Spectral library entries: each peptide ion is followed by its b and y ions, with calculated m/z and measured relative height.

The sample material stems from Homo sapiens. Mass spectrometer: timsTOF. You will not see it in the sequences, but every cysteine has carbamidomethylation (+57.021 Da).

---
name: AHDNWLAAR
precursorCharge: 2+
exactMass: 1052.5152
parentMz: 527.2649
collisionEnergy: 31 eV
peak_list:
  324.130: 9535  # b(3)
  438.173: 9999  # b(4)
  616.357: 6742  # y(5)
  624.253: 1047  # b(5)
  730.399: 6161  # y(6)
  845.426: 5117  # y(7)
  982.485: 4882  # y(8)

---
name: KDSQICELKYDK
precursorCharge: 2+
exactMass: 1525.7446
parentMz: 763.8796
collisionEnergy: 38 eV
peak_list:
  425.203: 6747  # y(3)
  553.298: 3132  # y(4)
  572.304: 9760  # b(5)
  666.382: 9999  # y(5)
  795.425: 5541  # y(6)
  861.377: 9276  # b(7)
  955.455: 5058  # y(7)
  974.461: 9760  # b(8)
  1102.556: 6865  # b(9)
  1283.630: 2771  # y(10)

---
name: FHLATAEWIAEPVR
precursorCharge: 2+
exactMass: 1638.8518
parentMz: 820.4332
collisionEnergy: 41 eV
peak_list:
  285.135: 9999  # b(2)
  371.240: 2416  # y(3)
  398.219: 3354  # b(3)
  469.256: 4831  # b(4)
  500.283: 5371  # y(4)
  570.303: 4899  # b(5)
  571.320: 5908  # y(5)
  641.341: 2617  # b(6)
  684.404: 4563  # y(6)
  770.383: 3623  # b(7)
  870.483: 4025  # y(7)
  956.462: 2416  # b(8)
  999.526: 3423  # y(8)
  1069.547: 6645  # b(9)
  1070.563: 2483  # y(9)
  1171.611: 3088  # y(10)
  1242.648: 4631  # y(11)
  1269.626: 3020  # b(11)
  1355.732: 2885  # y(12)

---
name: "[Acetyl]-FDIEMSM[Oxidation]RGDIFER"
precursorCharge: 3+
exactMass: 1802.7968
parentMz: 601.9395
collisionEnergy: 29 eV
peak_list:
  282.661: 1265  # y(4)++
  304.162: 912  # y(2)
  418.197: 926  # b(3)
  446.735: 147  # y(7)++
  451.230: 9999  # y(3)
  520.253: 1427  # y(8)++
  564.314: 5483  # y(4)
  678.280: 721  # b(5)
  679.341: 9735  # y(5)
  750.353: 823  # y(12)++
  892.464: 1573  # y(7)
  1039.499: 691  # y(8)

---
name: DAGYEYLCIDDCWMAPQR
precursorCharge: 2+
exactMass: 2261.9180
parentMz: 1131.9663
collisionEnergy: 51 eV
peak_list:
  244.093: 4357  # b(3)
  400.230: 9999  # y(3)
  407.156: 3610  # b(4)
  471.267: 3403  # y(4)
  536.199: 4606  # b(5)
  602.308: 1037  # y(5)
  699.262: 2324  # b(6)
  788.387: 3859  # y(6)
  812.346: 2116  # b(7)
  948.418: 1992  # y(7)
  972.377: 2490  # b(8)
  1063.445: 2988  # y(8)
  1085.461: 2241  # b(9)
  1178.472: 2573  # y(9)
  1291.556: 830  # y(10)
  1451.586: 1245  # y(11)
  1564.671: 1037  # y(12)

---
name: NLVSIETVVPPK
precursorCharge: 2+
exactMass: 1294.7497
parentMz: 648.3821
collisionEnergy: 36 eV
peak_list:
  244.166: 6806  # y(2)
  327.203: 5795  # b(3)
  414.235: 9999  # b(4)
  527.319: 6889  # b(5)
  769.445: 5209  # y(7)
  882.529: 2773  # y(8)
  969.562: 3444  # y(9)
  1068.630: 4707  # y(10)

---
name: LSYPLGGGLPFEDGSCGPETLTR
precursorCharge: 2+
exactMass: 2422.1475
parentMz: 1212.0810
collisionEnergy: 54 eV
peak_list:
  389.251: 6884  # y(3)
  461.239: 5473  # b(4)
  574.324: 5283  # b(5)
  631.345: 4150  # b(6)
  688.366: 9999  # b(7)
  858.472: 1415  # b(9)
  955.525: 7831  # b(10)
  1020.478: 4340  # y(9)
  1077.499: 5190  # y(10)
  1102.593: 6415  # b(11)
  1346.663: 4057  # b(13)
  1565.690: 3491  # y(14)

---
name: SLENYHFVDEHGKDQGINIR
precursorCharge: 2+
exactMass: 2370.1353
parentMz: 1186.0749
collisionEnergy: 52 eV
peak_list:
  572.352: 6562  # y(5)
  700.410: 6562  # y(6)
  744.331: 5414  # b(6)
  891.400: 8852  # b(7)
  990.468: 5727  # b(8)
  1000.553: 1979  # y(9)
  1105.495: 2500  # b(9)
  1234.537: 5209  # b(10)
  1381.682: 9999  # y(12)
  1480.750: 1250  # y(13)

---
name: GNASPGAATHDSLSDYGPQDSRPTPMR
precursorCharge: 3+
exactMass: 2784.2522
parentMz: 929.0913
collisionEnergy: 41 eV
peak_list:
  330.141: 7060  # b(4)
  403.212: 3161  # y(3)
  422.727: 4631  # y(7)++
  555.252: 9999  # b(7)
  702.838: 6176  # y(12)++
  727.337: 5366  # b(9)
  903.926: 8236  # y(16)++
  979.423: 1103  # b(11)
  1029.969: 5366  # y(18)++
  1192.031: 2500  # b(24)++
  1228.567: 4484  # y(23)++
  1272.083: 5439  # y(24)++
  1307.601: 5439  # y(25)++
  1381.598: 3750  # b(15)

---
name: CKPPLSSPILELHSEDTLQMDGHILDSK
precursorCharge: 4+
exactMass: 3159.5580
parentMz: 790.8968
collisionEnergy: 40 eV
peak_list:
  289.133: 8056  # b(2)
  462.256: 7499  # y(4)
  575.340: 6806  # y(5)
  679.343: 7221  # y(12)++
  712.399: 5693  # y(6)
  844.893: 5971  # y(15)++
  884.447: 7636  # y(8)
  969.965: 9999  # y(17)++
  1009.517: 7636  # b(18)++
  1091.028: 5693  # y(19)++
  1222.650: 5414  # b(11)

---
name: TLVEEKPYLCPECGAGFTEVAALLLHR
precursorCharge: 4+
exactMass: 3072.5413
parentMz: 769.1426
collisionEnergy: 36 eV
peak_list:
  215.139: 9838  # b(2)
  425.262: 3571  # y(3)
  538.346: 4443  # y(4)
  651.430: 9838  # y(5)
  663.880: 6586  # y(12)++
  722.467: 6508  # y(6)
  727.909: 6825  # y(14)++
  793.504: 9999  # y(7)
  807.925: 5952  # y(15)++
  872.446: 4365  # y(16)++
  892.573: 4284  # y(8)
  920.972: 9047  # y(17)++
  1021.615: 4919  # y(9)
  1073.588: 4126  # b(9)
  1122.663: 3491  # y(10)
  1233.618: 5395  # b(10)

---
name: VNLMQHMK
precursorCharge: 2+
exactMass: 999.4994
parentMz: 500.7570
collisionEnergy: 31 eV
peak_list:
  214.119: 2541  # b(2)
  278.153: 3867  # y(2)
  327.203: 2348  # b(3)
  415.212: 9999  # y(3)
  458.243: 1299  # b(4)
  543.271: 580  # y(4)
  586.302: 2016  # b(5)
  674.311: 1684  # y(5)
  787.395: 2375  # y(6)
  901.438: 2624  # y(7)

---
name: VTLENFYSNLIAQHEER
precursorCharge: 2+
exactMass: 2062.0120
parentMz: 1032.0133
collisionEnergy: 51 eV
peak_list:
  433.204: 3276  # y(3)
  443.250: 4052  # b(4)
  557.293: 7587  # b(5)
  570.263: 3879  # y(4)
  698.322: 4223  # y(5)
  704.361: 948  # b(6)
  769.359: 3964  # y(6)
  867.425: 8964  # b(7)
  882.443: 7070  # y(7)
  995.527: 2844  # y(8)
  1181.584: 9999  # b(10)
  1196.602: 3188  # y(10)
  1359.665: 5517  # y(11)

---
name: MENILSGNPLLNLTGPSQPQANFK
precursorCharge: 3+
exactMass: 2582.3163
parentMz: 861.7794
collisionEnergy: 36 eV
peak_list:
  352.690: 5571  # y(6)++
  375.133: 4121  # b(3)
  408.224: 5571  # y(3)
  460.235: 4655  # y(8)++
  479.261: 4809  # y(4)
  488.217: 8241  # b(4)
  587.796: 3664  # y(11)++
  601.301: 3510  # b(5)
  607.320: 5268  # y(5)
  644.338: 9691  # y(12)++
  704.373: 3816  # y(6)
  757.902: 9999  # y(14)++
  859.398: 6791  # b(8)
  992.018: 6030  # y(19)++
  1016.516: 3205  # y(9)
  1073.537: 3281  # y(10)
  1174.585: 8168  # y(11)